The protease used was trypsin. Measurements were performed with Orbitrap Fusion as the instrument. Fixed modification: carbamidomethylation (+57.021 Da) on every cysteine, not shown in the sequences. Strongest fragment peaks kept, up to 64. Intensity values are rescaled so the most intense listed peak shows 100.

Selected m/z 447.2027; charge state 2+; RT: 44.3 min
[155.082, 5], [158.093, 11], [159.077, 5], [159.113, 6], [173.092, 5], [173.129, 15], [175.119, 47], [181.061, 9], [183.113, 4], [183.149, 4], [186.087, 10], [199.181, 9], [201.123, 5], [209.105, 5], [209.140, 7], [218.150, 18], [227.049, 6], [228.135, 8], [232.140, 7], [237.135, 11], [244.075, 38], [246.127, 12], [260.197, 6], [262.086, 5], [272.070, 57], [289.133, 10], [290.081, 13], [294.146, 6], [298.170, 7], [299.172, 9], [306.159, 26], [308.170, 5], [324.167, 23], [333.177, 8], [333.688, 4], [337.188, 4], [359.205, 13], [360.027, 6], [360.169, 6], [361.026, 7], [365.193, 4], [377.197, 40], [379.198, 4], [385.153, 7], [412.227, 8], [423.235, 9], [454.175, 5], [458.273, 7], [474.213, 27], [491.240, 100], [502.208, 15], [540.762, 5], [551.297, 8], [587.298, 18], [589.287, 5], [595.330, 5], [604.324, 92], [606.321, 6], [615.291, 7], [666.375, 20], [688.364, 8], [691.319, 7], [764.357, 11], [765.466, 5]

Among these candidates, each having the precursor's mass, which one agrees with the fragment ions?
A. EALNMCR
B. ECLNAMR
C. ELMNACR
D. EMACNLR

B, peptide ECLNAMR. The b and y ion matches total 2 for A, 7 for B, 2 for C and 2 for D.

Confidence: near certain, 99%
Peak identities:
y1-17 158.093
y1 175.119
int(NA) 186.087
int(LN) 228.135
a2 262.086
b2-18 272.070
y2-17 289.133
b2 290.081
int(LNA) 299.172
y2 306.159
y3-17 360.169
y3 377.197
b3-18 385.153
y4-17 474.213
y4 491.240
y5-17 587.298
y5 604.324
y6 764.357
Likely co-fragmented peptide: SVHVQPGGQIDAK, 3+, precursor 445.91. Ions: y2 218.150, b3 324.167, y3 333.177, b4 423.235, b5 551.297, y7 688.364